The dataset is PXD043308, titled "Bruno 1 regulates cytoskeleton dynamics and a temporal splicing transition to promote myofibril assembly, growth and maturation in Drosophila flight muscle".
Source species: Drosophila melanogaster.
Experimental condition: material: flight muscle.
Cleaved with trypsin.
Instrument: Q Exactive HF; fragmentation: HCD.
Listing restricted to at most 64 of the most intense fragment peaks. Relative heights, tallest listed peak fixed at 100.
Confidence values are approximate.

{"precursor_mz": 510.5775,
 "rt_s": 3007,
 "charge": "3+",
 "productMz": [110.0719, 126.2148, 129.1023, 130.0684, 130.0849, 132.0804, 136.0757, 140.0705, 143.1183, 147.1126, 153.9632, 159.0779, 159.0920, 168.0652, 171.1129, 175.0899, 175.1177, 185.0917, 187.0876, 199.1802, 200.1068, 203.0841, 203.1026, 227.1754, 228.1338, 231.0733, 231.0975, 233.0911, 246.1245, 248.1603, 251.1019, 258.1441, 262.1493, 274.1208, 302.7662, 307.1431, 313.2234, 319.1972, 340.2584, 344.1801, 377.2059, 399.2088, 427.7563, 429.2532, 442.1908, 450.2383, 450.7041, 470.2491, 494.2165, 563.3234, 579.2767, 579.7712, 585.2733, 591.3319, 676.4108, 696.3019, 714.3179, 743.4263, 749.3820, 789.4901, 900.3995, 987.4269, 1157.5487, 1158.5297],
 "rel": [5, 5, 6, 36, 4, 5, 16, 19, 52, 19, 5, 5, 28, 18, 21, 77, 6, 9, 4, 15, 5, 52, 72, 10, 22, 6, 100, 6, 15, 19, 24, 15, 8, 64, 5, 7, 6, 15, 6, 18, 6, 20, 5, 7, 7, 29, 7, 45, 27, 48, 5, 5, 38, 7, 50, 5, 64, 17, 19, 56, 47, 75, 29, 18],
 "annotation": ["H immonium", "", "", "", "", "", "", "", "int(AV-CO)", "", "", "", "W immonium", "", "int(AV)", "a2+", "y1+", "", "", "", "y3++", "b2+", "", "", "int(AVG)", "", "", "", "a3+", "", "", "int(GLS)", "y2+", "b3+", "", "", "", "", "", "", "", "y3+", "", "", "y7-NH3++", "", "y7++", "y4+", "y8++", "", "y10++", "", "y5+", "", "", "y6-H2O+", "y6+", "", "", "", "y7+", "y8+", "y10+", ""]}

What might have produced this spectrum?
MAAVGLSWEDAHSR, 0.99
Probably co-isolated: TEIIIMATK/2 at m/z 510.29, with y1+ 147.11, b2+ 231.10, y2+ 248.16, y3+ 319.20, b3+ 344.18, y4+ 450.24, y5+ 563.32, y7+ 789.49